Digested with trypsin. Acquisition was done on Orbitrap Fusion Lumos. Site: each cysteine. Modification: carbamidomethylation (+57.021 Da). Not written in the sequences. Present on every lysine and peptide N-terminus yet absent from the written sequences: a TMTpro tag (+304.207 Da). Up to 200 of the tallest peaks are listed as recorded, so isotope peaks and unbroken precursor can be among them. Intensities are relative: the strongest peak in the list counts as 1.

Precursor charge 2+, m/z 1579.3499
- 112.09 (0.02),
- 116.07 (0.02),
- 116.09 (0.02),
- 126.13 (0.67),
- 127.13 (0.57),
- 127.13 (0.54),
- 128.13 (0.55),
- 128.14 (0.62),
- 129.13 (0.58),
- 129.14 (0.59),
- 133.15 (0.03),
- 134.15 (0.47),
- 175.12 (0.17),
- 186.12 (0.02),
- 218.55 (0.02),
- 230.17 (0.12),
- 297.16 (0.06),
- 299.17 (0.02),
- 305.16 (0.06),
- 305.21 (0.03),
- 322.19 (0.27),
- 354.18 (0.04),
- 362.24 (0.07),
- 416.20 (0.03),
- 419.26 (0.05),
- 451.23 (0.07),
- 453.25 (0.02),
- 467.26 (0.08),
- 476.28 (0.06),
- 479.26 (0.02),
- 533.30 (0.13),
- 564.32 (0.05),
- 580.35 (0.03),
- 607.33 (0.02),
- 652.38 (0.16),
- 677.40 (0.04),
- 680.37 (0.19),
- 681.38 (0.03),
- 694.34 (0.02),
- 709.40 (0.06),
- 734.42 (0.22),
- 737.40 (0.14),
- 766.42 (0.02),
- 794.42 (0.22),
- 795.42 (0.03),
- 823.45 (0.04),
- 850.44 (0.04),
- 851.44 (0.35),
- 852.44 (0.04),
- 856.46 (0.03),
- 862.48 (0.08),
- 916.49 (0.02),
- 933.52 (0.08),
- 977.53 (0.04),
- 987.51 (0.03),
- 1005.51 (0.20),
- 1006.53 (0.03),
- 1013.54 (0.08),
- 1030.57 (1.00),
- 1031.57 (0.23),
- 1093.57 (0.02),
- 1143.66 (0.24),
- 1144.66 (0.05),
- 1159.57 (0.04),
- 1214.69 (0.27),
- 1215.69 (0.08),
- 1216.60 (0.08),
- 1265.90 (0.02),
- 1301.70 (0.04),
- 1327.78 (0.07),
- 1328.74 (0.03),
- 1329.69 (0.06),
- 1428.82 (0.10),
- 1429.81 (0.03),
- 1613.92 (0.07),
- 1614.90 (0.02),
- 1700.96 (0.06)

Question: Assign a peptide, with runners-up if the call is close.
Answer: GGGGFGGGPGPGGLQSGQTIALPAQGLIEFR - 99%

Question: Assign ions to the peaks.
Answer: 1030.57 = y9, 126.13 = tag reporter, 128.14 = tag reporter, 129.14 = tag reporter, 129.13 = tag reporter, 127.13 = tag reporter, 128.13 = tag reporter, 127.13 = tag reporter, 134.15 = tag reporter, 851.44 = b8, 1214.69 = y11, 322.19 = y2, 1143.66 = y10, 1031.57 = y9 iso1, 794.42 = b7, 734.42 = y6, 1005.51 = b10, 680.37 = b5, 175.12 = y1, 652.38 = a5, 737.40 = b6, 533.30 = b4, 1428.82 = y13, 1216.60 = b13, 933.52 = y8, 1215.69 = y11 iso1, 1013.54 = y9-NH3, 862.48 = y7, 467.26 = int(PAQGL), 1327.78 = y12, 362.24 = b1, 1613.92 = y15, 451.23 = y3, 476.28 = b3, 709.40 = a6, 297.16 = int(PAQ), 1329.69 = b14, 305.16 = y2-NH3, 1144.66 = y10 iso1, 564.32 = y4, 419.26 = b2, 823.45 = a8, 1301.70 = a14, 677.40 = y5, 354.18 = int(PAQG), 852.44 = b8 iso1, 580.35 = int(PAQGLI), 133.15 = tag reporter, 795.42 = b7 iso1, 916.49 = y8-NH3, 766.42 = a7, 479.26 = int(PGPGGL), 453.25 = int(PGGLQ), 299.17 = int(GLQ), 112.09 = Imm-R-NH3

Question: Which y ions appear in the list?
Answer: y1, y2, y3, y4, y5, y6, y7, y8, y9, y10, y11, y12, y13 and y15.

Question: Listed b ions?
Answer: b1, b2, b3, b4, b5, b6, b7, b8, b10, b13 and b14.

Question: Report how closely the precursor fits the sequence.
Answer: m/z (calc) = 1579.3393; error = +6.7 ppm.

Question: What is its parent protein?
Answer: Transcriptional regulator protein Pur-beta (Purb, O35295), residues 165 to 195.